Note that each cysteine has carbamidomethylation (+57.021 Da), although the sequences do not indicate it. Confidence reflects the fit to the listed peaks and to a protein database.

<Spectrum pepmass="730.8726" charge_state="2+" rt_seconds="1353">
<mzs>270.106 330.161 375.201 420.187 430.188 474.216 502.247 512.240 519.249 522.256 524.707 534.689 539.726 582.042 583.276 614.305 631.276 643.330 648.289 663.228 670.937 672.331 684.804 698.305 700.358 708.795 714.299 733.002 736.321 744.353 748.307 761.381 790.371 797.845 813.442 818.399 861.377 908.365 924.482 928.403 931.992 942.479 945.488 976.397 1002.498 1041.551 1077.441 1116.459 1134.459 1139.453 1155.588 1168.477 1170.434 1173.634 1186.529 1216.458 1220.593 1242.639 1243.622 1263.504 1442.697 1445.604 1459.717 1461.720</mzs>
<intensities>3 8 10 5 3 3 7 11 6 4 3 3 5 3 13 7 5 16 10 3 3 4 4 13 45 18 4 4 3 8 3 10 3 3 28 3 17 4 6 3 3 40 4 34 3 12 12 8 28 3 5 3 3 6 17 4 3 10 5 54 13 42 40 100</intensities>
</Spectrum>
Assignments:
643.330: y6
700.358: y7 +G
813.442: y8 +L
942.479: y9 +E
1041.551: y10 +V
1155.588: y11 +N
1242.639: y12 +S
420.187: b4
519.249: b5 +V
648.289: b6 +E
761.381: b7 +L
818.399: b8 +G
924.482: y9-H2O
631.276: b6-NH3
744.353: b7-NH3
430.188: int. SNVE
Peptide matches: {"FASNVELGPNGVEK": "firm, 99%"}
Modifications: none
Theoretical neutral mass: 1459.7307 Da
Bond coverage: 7 of 13
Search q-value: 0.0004
Protein: Malate dehydrogenase (PDIGIT_LOCUS4248, A0A9W4UA77)
Location: 289-302
Taxon: Periconia digitata
Measured neutral mass: 1459.731 Da
Specificity: one end was not made by the enzyme
Order taken from the database: F1-A2, P9-K14

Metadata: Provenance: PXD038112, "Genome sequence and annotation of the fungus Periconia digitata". The sample originates from Periconia digitata. Sample details: strain: Y3 (CNCM I-4278); material: mycelium. Digestion: trypsin. The instrument in this experiment was timsTOF Pro.